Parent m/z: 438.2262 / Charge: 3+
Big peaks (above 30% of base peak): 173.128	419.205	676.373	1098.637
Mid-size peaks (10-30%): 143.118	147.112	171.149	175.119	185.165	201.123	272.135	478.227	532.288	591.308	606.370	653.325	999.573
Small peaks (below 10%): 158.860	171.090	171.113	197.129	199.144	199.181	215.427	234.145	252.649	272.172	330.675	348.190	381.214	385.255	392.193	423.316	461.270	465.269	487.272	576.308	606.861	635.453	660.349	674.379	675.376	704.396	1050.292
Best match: DRFLQSANFSK
Estimated probability: 0.99
Modified residues: none
Molecular formula: C58H89N17O18
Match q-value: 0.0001
From protein: U3 small nucleolar RNA-associated protein 18 homolog (B0280.9, P42000)
Protein positions: 155-165
Taxon: Caenorhabditis elegans
Neutral mass: 1311.657 Da
Ions assigned:
147.112,y1+
234.145,y2+
272.135,b2+
330.675,b5++
381.214,y3+
419.205,b3+
478.227,y4-NH3+
532.288,b4+
653.325,y6+
660.349,b5+

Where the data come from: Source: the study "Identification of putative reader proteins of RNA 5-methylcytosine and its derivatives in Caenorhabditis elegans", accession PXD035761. This one is from Caenorhabditis elegans. Sample conditions: material: whole worm lysate, RNA bait pulldown; time: gravid adult; medium: NGM plates with E. coli HB101. The proteins had been digested by trypsin. Tandem mass spectra were obtained on Q Exactive. Peaks come from MaxQuant's processed lists, in which most multiply charged fragments are given as 1+.